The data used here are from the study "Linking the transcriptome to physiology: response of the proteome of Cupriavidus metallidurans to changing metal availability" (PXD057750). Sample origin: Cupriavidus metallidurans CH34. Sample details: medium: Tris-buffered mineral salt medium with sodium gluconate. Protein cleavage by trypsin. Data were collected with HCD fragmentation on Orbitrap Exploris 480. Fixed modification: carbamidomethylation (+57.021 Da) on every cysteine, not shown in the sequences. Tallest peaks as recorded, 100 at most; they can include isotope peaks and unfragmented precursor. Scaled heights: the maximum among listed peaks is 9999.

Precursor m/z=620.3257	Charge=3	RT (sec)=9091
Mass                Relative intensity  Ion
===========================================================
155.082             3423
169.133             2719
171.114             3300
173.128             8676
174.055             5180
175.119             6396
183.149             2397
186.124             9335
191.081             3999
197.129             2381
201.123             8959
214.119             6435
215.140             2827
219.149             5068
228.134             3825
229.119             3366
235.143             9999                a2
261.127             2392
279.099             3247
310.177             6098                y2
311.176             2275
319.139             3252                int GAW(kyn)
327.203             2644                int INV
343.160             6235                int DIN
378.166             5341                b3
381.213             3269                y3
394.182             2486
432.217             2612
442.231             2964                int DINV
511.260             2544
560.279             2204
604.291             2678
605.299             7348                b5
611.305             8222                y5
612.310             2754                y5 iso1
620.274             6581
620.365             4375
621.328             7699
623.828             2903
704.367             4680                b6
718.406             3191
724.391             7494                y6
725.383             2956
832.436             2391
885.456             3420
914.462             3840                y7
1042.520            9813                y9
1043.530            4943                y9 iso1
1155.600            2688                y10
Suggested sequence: VYDINVLGAW(kyn)LTEAYK
Match probability: 0.90
Calculated mass: 1857.9513 Da
Share of listed intensity explained: 41%
Bonds covered: 9 of 15
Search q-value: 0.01
Protein: ABC-type transporter, auxilary periplasmic component involved in toluene tolerance (ttg2D, Q1LI99)
Protein positions: 162-177
Neutral mass: 1857.955 Da
Residues whose order the peaks leave open: V1-D3, I4-N5, G8-A9, T12-E13, Y15-K16